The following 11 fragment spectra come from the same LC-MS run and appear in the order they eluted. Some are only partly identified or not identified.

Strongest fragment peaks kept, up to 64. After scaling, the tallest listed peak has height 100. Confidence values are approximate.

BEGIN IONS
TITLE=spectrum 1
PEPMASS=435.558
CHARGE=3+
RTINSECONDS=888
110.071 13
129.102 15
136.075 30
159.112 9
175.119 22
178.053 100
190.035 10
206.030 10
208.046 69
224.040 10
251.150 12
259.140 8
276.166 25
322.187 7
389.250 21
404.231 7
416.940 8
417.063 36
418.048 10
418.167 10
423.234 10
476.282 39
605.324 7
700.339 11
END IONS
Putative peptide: LHATYNESITR, probability 0.99
What each peak is: 110.071 [immonium H], 136.075 [immonium Y], 175.119 [y1], 251.150 [b2], 259.140 [y2-NH3], 276.166 [y2], 322.187 [b3], 389.250 [y3], 423.234 [b4], 476.282 [y4], 605.324 [y5], 700.339 [b6]

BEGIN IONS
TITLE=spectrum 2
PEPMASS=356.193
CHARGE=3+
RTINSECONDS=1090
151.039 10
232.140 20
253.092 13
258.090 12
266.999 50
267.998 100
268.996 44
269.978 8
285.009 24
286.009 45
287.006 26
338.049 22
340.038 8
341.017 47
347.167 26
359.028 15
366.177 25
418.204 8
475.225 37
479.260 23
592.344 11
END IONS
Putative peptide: DHLLIGADGR, probability 0.99
What each peak is: 232.140 [y2], 253.092 [b2], 347.167 [y3], 366.177 [b3], 418.204 [y4], 475.225 [y5], 479.260 [b4], 592.344 [b5]

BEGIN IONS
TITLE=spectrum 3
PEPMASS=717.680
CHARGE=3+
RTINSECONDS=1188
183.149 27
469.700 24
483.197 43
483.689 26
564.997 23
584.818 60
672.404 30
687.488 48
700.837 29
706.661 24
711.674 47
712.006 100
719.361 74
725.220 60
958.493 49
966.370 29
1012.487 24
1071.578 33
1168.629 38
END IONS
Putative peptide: QGKEDC(cam)HGAPLGNDEIALAR, probability 0.60; else something unlisted, probability 0.40
What each peak is: 483.197 [b9-H2O^2+], 483.689 [b9-NH3^2+], 584.818 [y11^2+], 672.404 [y6], 711.674 [precursor-H2O^3+], 712.006 [precursor-NH3^3+], 958.493 [y9], 966.370 [b9-NH3], 1071.578 [y10], 1168.629 [y11]

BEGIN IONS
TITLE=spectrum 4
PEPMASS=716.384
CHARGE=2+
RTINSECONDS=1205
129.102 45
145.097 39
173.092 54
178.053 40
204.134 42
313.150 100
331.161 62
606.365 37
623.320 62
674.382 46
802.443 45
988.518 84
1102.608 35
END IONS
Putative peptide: TASAIWQGGLKDGK, probability 0.90
What each peak is: 129.102 [y1-H2O], 145.097 [a2], 173.092 [b2], 204.134 [y2], 313.150 [b4-H2O], 331.161 [b4], 674.382 [y7], 802.443 [y8], 988.518 [y9]

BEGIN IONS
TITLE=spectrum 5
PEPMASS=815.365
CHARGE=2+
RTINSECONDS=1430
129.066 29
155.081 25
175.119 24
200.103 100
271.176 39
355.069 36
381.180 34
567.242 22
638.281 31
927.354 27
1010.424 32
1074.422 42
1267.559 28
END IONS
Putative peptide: GAAVGSLFC(cam)EAGESM(ox)K, probability 0.90
What each peak is: 129.066 [b2], 200.103 [b3], 381.180 [y3], 567.242 [y5], 638.281 [y6], 927.354 [y8], 1010.424 [y9-CH4SO], 1074.422 [y9], 1267.559 [y12-CH4SO]

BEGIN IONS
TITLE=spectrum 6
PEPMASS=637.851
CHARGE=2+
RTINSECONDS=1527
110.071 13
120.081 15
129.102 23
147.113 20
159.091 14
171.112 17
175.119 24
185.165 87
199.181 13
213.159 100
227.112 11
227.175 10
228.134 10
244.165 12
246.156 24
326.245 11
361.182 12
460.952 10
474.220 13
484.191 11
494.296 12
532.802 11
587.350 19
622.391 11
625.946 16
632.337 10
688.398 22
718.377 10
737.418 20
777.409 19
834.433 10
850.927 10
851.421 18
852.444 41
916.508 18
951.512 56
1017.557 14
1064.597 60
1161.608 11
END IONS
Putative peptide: LGSTDLTLIDAR, probability 0.99
What each peak is: 171.112 [b2], 175.119 [y1], 246.156 [y2], 361.182 [y3], 474.220 [b5], 587.350 [y5], 688.398 [y6], 916.508 [y8], 1017.557 [y9], 1161.608 [y11]

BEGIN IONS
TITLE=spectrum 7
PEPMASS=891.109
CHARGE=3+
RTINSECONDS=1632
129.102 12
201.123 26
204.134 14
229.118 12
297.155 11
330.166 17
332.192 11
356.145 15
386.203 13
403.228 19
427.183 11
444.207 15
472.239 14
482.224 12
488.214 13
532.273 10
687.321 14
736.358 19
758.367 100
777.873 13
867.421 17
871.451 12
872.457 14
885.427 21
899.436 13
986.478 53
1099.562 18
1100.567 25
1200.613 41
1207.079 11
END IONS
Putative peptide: EVDGVKQEPFENVTIDIPEEAQGK, probability 0.90
What each peak is: 129.102 [y1-H2O], 201.123 [a2], 204.134 [y2], 229.118 [b2], 330.166 [int. TID], 332.192 [y3], 356.145 [int. PEE], 386.203 [y4-NH3], 403.228 [y4], 427.183 [int. PEEA], 444.207 [int. ENVT], 482.224 [b5-H2O], 488.214 [int. PFEN], 532.273 [y5], 736.358 [b13^2+], 758.367 [y7], 777.873 [b14-H2O^2+], 867.421 [b8-H2O], 871.451 [y8], 885.427 [b8], 986.478 [y9], 1099.562 [y10], 1200.613 [y11]

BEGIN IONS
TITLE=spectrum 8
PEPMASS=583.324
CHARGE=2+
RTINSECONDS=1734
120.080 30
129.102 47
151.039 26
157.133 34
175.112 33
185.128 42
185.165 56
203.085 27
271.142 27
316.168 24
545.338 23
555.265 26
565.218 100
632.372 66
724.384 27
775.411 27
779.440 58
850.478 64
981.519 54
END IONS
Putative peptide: IAMAFSVASLR, probability 0.99
What each peak is: 120.080 [immonium F], 157.133 [a2], 185.128 [b2], 203.085 [int. AM], 316.168 [b3], 545.338 [y5], 632.372 [y6], 779.440 [y7], 850.478 [y8], 981.519 [y9]

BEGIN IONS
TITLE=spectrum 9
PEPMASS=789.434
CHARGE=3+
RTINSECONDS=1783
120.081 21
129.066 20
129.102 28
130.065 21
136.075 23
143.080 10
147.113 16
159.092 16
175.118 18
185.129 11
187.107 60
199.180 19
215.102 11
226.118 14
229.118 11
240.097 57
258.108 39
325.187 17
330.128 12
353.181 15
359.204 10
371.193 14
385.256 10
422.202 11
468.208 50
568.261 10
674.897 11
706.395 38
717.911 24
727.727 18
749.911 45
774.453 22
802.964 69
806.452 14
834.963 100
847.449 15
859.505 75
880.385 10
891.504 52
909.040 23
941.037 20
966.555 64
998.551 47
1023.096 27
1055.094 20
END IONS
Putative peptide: EQIDVLGLSGAQIRPGM(ox)SLPLR, probability 0.90
What each peak is: 129.066 [int. GA], 175.118 [y1], 187.107 [int. DV-CO], 215.102 [int. DV], 229.118 [int. ID], 240.097 [b2-H2O], 258.108 [b2], 353.181 [b3-H2O], 371.193 [b3], 385.256 [y3], 468.208 [b4-H2O], 568.261 [b5-NH3], 706.395 [y13^2+], 717.911 [y14-CH4SO^2+], 749.911 [y14^2+], 774.453 [y15-CH4SO^2+], 802.964 [y16-CH4SO^2+], 806.452 [y15^2+], 834.963 [y16^2+], 859.505 [y17-CH4SO^2+], 891.504 [y17^2+], 909.040 [y18-CH4SO^2+], 941.037 [y18^2+], 966.555 [y19-CH4SO^2+], 998.551 [y19^2+], 1023.096 [y20-CH4SO^2+], 1055.094 [y20^2+]

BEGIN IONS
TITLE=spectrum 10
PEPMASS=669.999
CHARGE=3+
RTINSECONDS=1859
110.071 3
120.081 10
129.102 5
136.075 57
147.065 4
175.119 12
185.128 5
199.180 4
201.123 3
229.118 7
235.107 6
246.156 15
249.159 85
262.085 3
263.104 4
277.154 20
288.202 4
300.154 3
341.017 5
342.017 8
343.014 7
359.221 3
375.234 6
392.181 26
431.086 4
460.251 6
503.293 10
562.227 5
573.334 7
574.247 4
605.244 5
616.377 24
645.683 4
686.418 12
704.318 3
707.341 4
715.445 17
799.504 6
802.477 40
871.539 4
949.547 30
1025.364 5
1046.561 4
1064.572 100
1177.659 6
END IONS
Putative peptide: NM(ox)ATGASTC(cam)DLAIILVDAR, probability 0.90
What each peak is: 175.119 [y1], 246.156 [y2], 262.085 [b2], 460.251 [y4], 562.227 [b6], 573.334 [y5], 686.418 [y6], 799.504 [y7], 1025.364 [b10]
Apparently also in the isolation window: YIDFSVIQSLR, charge 2, m/z 670.86; its peaks: 277.154 [b2], 288.202 [y2], 375.234 [y3], 392.181 [b3], 503.293 [y4], 616.377 [y5], 715.445 [y6], 802.477 [y7], 949.547 [y8], 1064.572 [y9], 1177.659 [y10]

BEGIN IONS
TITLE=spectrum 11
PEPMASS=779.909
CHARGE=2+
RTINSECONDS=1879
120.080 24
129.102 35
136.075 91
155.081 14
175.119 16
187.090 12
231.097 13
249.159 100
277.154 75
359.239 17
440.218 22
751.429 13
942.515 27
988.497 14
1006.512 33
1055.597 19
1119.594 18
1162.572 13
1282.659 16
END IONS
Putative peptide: YIYLSGWM(ox)VAALR, probability 0.65; else YLYLSGWM(ox)VAALR, probability 0.25
What each peak is under the best match: 136.075 [immonium Y], 175.119 [y1], 249.159 [a2], 277.154 [b2], 359.239 [y3], 440.218 [b3], 942.515 [y9-CH4SO], 988.497 [y9-H2O], 1006.512 [y9], 1055.597 [y10-CH4SO], 1119.594 [y10], 1282.659 [y11]

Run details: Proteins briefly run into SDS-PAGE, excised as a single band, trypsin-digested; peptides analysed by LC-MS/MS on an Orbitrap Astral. Sample details: material: biological traces on historical clothing; extract: SDS-PAGE single band, trypsin digest. The proteins underwent trypsin digestion. Spectrometer: Orbitrap Astral.